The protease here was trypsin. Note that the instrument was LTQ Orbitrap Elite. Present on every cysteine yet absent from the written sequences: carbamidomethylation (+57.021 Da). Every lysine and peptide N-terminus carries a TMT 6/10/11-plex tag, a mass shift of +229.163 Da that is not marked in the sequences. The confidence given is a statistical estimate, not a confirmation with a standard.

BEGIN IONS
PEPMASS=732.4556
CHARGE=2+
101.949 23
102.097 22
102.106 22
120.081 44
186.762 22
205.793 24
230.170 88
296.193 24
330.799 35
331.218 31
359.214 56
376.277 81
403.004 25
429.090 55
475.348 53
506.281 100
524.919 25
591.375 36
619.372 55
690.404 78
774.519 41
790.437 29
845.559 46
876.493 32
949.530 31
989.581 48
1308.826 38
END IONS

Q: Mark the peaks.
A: y1 at 376.277, y2 at 475.348, y4 at 774.519, y5 at 845.559, b1 at 359.214, b2 at 506.281, b3 at 619.372, b4 at 690.404, b5 at 876.493, b6 at 989.581, a1 at 331.218, a3 at 591.375, Imm-F at 120.081, whole tag at 230.170

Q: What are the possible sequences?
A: EFIAWLVK (almost certain, 99%)